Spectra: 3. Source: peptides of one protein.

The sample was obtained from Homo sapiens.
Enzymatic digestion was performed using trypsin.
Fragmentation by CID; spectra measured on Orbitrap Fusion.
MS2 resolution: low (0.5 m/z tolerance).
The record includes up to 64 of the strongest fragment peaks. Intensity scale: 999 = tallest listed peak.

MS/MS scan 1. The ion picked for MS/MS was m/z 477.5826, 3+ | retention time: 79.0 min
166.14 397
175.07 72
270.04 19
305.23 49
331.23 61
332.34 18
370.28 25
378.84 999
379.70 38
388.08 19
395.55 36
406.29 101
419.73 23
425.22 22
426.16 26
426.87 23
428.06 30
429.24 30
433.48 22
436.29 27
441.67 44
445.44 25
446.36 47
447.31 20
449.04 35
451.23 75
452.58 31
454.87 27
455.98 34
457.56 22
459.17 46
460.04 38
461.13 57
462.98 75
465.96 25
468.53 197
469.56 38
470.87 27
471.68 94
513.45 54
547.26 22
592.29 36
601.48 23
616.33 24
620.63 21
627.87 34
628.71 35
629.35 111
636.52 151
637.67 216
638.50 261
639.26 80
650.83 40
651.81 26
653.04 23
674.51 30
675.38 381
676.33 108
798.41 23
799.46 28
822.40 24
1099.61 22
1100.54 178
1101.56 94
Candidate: (+304.21)-TPGDFYDRR
ID confidence: high, 99%
Explained peaks:
166.14 → y2++
175.07 → y1
305.23 → y4++
331.23 → y2
378.84 → y5++
406.29 → b1
436.29 → y6++
446.36 → y3
471.68 → prec-H2O+++
513.45 → y8++
592.29 → y4-NH3
675.38 → b4
676.33 → b4 M+1
822.40 → b5
1100.54 → b7
1101.56 → b7 M+1

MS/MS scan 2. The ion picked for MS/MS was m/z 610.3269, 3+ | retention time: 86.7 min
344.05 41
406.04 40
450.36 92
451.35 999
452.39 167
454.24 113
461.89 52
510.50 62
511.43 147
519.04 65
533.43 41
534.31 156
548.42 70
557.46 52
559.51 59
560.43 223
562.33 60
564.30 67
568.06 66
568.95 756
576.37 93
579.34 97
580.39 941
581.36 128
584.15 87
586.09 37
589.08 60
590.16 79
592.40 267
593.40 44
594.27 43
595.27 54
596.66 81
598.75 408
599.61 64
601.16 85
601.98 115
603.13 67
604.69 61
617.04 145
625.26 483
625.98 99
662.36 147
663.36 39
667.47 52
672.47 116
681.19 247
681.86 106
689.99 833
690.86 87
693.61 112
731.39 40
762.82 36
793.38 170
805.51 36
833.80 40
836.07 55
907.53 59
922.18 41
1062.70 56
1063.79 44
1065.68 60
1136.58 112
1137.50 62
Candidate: (+304.21)-TQQMNNDLEK(+304.21)
ID confidence: high, 99%
Explained peaks:
451.35 → y1
452.39 → y1 M+1
454.24 → b5++
461.89 → y5++
511.43 → b6++
519.04 → y6++
534.31 → b2
562.33 → y2-H2O
568.95 → b7++
580.39 → y2
581.36 → y2 M+1
584.15 → y7++
625.26 → b8++
662.36 → b3
663.36 → b3 M+1
689.99 → b9++
693.61 → y3
793.38 → b4
907.53 → b5
1136.58 → b7
1137.50 → b7 M+1

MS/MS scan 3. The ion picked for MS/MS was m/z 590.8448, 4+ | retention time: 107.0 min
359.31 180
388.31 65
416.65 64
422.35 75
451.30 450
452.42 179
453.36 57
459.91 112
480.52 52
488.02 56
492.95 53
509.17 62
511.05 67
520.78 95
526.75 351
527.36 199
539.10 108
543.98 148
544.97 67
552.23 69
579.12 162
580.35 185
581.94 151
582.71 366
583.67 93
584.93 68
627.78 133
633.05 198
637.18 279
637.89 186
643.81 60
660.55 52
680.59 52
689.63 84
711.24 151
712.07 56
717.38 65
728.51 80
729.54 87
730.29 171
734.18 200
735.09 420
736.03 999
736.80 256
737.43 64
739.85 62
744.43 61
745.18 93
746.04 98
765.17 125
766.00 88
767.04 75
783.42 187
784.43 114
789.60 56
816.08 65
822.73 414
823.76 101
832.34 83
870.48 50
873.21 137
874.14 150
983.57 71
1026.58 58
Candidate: (+304.21)-SLYDSLIK(+304.21)DHEK(+304.21)
ID confidence: high, 99%
Explained peaks:
359.31 → y3++
451.30 → y1
452.42 → y1 M+1
526.75 → y8+++
580.35 → y2
633.05 → y5++
689.63 → y6++
717.38 → y3
746.04 → y7++
765.17 → b8++
783.42 → b4
784.43 → b4 M+1
789.60 → y8++
822.73 → b9++
832.34 → y4
870.48 → b5
983.57 → b6

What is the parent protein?
Girdin (CCDC88A, Q3V6T2).